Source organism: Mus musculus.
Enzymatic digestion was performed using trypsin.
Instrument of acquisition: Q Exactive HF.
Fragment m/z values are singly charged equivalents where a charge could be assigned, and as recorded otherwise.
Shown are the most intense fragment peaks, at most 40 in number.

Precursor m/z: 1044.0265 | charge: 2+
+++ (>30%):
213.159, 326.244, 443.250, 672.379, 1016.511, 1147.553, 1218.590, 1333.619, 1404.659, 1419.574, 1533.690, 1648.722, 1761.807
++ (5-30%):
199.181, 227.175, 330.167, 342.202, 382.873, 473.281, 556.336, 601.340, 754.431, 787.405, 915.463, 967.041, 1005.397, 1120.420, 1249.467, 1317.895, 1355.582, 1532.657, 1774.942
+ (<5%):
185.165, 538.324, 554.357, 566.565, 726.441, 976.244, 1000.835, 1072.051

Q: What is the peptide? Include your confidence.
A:
  LVILDEADAMTQDAQNALR - almost certain, 99%

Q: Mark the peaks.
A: y4 (473.28), y5 (601.34), y6 (672.38), y7 (787.41), y8 (915.46), y9 (1016.51), y10 (1147.55), y11 (1218.59), y12 (1333.62), y13 (1404.66), y14 (1533.69), y15 (1648.72), y16 (1761.81), b2 (213.16), b3 (326.24), b5 (554.36), b7 (754.43), a2 (185.17), a7 (726.44), int IL-CO (199.18), int IL (227.18), int ILD (342.20)